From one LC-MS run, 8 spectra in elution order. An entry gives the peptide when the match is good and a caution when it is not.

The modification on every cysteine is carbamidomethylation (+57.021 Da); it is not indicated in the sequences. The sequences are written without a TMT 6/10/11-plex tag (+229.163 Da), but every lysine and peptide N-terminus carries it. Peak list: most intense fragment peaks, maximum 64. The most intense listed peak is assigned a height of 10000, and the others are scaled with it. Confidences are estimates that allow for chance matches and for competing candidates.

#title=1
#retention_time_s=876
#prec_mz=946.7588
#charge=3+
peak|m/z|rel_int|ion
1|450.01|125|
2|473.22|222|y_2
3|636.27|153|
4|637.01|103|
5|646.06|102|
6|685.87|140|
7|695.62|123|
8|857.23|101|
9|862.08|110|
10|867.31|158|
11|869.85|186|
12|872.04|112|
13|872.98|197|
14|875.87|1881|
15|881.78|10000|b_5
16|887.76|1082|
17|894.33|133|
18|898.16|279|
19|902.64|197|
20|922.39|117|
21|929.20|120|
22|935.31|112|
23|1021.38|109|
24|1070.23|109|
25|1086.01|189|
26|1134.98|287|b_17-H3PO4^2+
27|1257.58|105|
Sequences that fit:
1) VQS[+79.9663]QEETRSDEEDRAS[+79.9663]EPK [45%]
2) VQSQEETRS[+79.9663]DEEDRAS[+79.9663]EPK [30%]
3) VQSQEET[+79.9663]RSDEEDRAS[+79.9663]EPK [15%]

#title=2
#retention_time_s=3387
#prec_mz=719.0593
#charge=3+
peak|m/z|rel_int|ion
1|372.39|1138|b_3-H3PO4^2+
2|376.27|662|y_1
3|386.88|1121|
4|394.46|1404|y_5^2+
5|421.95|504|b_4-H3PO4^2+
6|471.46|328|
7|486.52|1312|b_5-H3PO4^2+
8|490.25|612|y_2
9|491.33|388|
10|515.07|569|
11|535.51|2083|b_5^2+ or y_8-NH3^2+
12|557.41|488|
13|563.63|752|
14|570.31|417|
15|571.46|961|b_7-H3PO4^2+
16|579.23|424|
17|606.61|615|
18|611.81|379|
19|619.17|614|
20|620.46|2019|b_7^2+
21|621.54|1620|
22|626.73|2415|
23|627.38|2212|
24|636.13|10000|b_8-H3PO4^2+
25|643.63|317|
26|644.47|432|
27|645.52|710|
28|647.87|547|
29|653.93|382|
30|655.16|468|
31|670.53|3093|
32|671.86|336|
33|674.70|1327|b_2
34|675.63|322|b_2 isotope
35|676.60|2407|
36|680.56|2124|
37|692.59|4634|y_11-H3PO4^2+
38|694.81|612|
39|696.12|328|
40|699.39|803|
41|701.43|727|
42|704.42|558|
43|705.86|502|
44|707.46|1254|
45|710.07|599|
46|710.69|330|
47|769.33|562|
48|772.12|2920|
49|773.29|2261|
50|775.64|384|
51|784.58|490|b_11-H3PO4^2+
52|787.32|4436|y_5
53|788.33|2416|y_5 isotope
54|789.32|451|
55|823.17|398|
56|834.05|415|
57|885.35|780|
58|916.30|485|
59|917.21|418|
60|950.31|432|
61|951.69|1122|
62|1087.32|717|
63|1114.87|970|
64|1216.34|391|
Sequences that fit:
1) KSS[+79.9663]VEGLEPAENK [60%]
2) KS[+79.9663]SVEGLEPAENK [40%]

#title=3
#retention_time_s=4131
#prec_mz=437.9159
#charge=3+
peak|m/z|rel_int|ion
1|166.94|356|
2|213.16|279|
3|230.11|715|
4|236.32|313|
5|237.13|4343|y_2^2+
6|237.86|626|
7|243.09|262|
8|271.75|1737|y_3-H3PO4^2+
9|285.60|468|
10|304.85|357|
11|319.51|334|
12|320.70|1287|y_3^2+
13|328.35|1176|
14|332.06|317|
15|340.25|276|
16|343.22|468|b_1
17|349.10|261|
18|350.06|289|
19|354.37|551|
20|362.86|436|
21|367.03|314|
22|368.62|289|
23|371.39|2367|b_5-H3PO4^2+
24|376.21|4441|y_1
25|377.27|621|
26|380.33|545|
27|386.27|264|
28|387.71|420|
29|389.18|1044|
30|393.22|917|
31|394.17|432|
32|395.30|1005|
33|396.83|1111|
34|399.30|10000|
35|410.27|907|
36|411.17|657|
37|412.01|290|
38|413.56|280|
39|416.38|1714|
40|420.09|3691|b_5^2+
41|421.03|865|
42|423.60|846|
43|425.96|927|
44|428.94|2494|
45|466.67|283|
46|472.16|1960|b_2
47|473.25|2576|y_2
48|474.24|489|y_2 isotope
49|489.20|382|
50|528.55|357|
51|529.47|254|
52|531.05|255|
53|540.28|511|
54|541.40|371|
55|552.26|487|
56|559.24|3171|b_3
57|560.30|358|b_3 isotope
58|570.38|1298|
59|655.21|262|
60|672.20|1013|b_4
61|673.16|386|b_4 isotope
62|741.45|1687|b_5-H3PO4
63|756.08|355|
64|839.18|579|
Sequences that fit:
1) LESLS[+79.9663]PK [99%]
Modifications: phosphorylation on S5
Elemental formula: C50[13C]8H101N10[15N]2O19P
Residues the ladder does not order: none

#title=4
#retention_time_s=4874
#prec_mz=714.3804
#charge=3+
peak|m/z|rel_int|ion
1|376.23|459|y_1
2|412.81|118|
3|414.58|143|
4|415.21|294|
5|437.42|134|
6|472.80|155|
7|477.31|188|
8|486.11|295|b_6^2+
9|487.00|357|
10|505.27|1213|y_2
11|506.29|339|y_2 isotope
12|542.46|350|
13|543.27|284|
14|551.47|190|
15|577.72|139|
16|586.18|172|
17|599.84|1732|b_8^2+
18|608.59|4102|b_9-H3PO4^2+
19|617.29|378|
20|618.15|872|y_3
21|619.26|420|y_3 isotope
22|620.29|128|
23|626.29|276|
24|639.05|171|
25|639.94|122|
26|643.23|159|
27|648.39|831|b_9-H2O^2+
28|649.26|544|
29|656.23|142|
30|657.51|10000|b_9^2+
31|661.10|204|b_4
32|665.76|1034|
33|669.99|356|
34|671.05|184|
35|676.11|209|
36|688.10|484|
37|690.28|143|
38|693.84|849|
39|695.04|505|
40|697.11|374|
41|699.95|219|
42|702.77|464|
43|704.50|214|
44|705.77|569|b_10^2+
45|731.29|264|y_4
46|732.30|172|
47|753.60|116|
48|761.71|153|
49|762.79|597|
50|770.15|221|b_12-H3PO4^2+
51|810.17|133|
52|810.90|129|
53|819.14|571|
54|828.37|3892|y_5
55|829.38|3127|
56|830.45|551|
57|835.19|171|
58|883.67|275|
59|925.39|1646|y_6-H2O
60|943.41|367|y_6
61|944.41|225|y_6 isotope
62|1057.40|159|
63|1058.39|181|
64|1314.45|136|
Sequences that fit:
1) SRSTT[+79.9663]ELNDPLIEK [45%]
2) SRST[+79.9663]TELNDPLIEK [20%]
3) SRS[+79.9663]TTELNDPLIEK [20%]
4) S[+79.9663]RSTTELNDPLIEK [10%]

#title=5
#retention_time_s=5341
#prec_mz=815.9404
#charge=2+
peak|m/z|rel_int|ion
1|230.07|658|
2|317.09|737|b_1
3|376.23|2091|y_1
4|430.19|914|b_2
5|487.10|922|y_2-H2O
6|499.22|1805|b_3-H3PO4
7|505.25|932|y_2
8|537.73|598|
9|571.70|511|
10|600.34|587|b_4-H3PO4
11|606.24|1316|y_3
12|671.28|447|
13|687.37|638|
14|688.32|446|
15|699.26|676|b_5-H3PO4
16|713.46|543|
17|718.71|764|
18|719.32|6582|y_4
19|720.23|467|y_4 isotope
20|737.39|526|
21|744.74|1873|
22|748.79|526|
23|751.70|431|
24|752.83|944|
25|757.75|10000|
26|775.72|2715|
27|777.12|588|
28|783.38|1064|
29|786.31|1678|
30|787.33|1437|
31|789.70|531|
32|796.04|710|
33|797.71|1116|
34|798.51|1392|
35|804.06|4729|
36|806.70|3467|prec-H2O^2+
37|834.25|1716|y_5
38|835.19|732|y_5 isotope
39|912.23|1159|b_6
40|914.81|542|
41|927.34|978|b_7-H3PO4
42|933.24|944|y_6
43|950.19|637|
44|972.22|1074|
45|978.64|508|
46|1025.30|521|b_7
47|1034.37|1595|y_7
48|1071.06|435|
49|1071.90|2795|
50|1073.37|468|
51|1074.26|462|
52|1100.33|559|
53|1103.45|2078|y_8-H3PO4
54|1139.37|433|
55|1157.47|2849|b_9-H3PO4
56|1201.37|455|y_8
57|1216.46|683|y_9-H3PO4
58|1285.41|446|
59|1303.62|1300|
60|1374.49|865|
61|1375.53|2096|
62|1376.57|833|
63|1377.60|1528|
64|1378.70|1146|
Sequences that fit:
1) SIS[+79.9663]TVDLTEK [90%]
2) SIST[+79.9663]VDLTEK [5%]
Modifications: phosphorylation on S3
Elemental formula: C62[13C]8H122N13[15N]2O26P
Residues the ladder does not order: none

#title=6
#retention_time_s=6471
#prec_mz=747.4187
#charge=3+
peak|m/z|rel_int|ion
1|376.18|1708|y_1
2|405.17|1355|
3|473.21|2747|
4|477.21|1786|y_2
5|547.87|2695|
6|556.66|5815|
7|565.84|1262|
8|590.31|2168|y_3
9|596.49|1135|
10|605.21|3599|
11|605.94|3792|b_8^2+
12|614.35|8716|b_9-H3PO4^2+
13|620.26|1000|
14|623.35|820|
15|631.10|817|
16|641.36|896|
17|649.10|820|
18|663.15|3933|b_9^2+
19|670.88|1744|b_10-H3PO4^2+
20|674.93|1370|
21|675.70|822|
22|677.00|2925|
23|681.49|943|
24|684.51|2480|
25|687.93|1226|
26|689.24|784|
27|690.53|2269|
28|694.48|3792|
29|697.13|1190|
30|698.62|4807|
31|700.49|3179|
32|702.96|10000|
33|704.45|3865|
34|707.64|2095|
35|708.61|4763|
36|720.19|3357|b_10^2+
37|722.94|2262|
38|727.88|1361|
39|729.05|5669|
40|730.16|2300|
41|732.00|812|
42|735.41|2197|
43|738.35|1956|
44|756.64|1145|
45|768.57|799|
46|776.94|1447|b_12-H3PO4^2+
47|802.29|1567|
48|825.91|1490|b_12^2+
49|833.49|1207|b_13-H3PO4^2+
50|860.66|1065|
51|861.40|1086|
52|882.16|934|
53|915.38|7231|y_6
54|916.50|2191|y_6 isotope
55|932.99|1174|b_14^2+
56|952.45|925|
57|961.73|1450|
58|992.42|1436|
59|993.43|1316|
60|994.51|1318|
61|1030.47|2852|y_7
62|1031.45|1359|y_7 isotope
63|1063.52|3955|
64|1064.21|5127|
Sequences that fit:
1) S[+79.9663]ASRDRLDDIVILTK [50%]
2) SAS[+79.9663]RDRLDDIVILTK [50%]

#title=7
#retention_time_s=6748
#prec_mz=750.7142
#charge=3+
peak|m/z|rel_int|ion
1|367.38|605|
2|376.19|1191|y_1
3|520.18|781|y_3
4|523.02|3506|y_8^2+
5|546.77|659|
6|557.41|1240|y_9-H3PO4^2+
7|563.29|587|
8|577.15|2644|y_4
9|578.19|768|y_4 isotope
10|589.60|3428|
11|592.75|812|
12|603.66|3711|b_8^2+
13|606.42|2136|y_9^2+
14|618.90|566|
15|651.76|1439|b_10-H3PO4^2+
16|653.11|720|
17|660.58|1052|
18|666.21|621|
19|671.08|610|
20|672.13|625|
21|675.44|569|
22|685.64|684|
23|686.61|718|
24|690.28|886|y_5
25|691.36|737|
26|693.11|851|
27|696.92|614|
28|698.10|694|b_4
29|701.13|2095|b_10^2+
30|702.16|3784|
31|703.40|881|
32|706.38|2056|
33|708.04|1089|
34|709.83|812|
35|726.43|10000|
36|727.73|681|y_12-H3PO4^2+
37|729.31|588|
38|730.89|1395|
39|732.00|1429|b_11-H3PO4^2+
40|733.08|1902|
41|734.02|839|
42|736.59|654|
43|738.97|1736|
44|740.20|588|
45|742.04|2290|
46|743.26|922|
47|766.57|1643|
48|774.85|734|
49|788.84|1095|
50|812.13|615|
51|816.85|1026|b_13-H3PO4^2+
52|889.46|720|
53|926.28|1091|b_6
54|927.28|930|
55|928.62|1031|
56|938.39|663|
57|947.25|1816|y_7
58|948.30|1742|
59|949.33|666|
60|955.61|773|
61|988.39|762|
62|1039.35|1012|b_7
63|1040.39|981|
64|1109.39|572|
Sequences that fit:
1) ENPQLDIS[+79.9663]PPCLGGSK [99%]
Modifications: phosphorylation on S8
Elemental formula: C88[13C]8H159N22[15N]2O33PS
Residues the ladder does not order: E1-Q4, L5-D6, G14-S15

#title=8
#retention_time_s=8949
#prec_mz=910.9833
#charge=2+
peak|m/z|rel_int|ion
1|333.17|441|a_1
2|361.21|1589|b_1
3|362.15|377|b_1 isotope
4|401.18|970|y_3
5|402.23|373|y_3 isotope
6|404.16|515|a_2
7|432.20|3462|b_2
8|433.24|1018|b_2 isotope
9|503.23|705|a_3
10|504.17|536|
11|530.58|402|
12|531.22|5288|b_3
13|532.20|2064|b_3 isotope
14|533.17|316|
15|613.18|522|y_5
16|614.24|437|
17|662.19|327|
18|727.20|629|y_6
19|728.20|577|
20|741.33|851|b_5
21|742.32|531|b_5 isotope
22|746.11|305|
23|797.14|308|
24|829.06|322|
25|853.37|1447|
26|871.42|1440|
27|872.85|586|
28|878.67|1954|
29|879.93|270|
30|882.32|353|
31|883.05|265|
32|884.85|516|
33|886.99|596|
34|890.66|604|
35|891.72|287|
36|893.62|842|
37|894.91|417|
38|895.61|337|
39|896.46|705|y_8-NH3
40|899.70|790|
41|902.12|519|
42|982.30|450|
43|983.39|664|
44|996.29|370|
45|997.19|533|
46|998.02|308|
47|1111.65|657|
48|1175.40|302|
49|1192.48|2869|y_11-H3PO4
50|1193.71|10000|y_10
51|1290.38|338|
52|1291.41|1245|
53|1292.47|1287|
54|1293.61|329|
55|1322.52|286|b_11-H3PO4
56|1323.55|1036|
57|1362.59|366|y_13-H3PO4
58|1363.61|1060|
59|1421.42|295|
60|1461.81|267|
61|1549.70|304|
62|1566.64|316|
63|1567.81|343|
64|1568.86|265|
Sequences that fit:
1) MAVPIS[+79.9663]VSNPDLLR [70%]
2) MAVPISVS[+79.9663]NPDLLR [25%]

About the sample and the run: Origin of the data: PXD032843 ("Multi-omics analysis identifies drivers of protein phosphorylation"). The sample derives from Mus musculus. The study asks which genetic factors drive protein phosphorylation across genetically diverse mice. Heart, kidney and liver from one male and one female mouse of each of 58 Collaborative Cross strains were profiled for proteins, phosphopeptides and transcripts. Phosphorylation QTL were mapped and mediation analysis identified kinases and other regulators. Each run is a TMT multiplex of many mice. Conditions of this sample: strain: Collaborative Cross strains (mixed in multiplex); material: liver; treatment: fasted 6 hours; extract: Fe-NTA phosphopeptide enrichment; multiplexed samples: male and female mice of 58 Collaborative Cross strains plus pooled reference. Enzyme: trypsin. For these spectra the fragmentation method was CID. Fragments were measured at unit resolution, so match them within 0.5 m/z.